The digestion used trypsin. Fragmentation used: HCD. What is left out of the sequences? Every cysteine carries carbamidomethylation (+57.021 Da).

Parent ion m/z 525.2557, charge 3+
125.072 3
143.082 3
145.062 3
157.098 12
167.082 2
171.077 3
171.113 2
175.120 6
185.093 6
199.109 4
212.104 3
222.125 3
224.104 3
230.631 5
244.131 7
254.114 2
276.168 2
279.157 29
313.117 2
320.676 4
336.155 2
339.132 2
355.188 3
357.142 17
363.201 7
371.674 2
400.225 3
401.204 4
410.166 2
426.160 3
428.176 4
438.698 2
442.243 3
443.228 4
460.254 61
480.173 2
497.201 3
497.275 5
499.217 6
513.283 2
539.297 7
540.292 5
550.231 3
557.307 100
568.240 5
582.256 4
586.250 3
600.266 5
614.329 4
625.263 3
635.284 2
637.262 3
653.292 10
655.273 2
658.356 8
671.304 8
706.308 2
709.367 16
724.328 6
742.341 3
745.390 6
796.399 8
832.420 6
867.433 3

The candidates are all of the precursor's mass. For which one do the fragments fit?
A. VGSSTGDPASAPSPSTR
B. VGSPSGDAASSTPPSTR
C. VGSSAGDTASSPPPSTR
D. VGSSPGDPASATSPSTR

Option: B; peptide: VGSPSGDAASSTPPSTR.

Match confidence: confident
Explained peaks: 557.307 y_5; 460.254 y_4; 279.157 y_5^2+; 357.142 internal-PSGD; 157.098 b_2; 653.292 b_8-H2O; 671.304 b_8; 658.356 y_6; 363.201 y_3; 244.131 b_3; 539.297 y_5-H2O; 499.217 internal-PSGDAA; 745.390 y_7; 185.093 internal-SP; 175.120 y_1; 724.328 b_9-H2O; 832.420 y_8; 230.631 y_4^2+; 600.266 b_7; 320.676 y_6-H2O^2+; 582.256 b_7-H2O; 443.228 y_4-NH3; 199.109 internal-TP; 145.062 internal-GS; 742.341 b_9; 442.243 y_4-H2O; 143.082 internal-AA; 171.113 internal-TP-CO; 276.168 y_2; 167.082 internal-SP-H2O